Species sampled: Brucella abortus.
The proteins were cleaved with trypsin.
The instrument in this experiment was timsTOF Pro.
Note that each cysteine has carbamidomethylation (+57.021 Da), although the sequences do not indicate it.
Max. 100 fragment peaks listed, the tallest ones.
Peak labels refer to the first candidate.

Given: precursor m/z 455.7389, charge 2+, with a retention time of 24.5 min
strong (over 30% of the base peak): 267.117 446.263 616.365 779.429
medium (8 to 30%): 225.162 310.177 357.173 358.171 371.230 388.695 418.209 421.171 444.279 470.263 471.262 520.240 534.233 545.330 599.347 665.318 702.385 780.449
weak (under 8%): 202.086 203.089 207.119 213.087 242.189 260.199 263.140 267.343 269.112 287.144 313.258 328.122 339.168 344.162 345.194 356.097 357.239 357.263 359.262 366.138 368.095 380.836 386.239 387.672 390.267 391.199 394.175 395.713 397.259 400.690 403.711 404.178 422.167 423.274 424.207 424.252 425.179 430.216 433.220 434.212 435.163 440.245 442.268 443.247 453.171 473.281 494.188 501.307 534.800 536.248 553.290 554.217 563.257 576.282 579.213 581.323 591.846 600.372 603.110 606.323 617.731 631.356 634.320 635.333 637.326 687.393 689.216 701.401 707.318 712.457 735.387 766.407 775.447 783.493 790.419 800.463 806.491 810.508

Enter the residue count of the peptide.
A total of 8 residues.

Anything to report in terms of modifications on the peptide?
None.

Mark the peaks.
y2: 260.199
a2: 267.117
y3-H2O: 371.230
internal YAVG: 391.199
y4: 446.263
y5: 545.330
y6-NH3: 599.347
y6: 616.365
y7: 779.429

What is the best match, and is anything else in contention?
MYAVGEIK (confidence 0.99)

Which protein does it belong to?
Methionine aminopeptidase (map, Q57CL4), residues 125 to 132.

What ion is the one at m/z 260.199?
The signal at m/z 260.199 corresponds to y2, namely the last 2 residues (IK), charge 1+.

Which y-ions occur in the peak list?
y2, y4, y5, y6 and y7.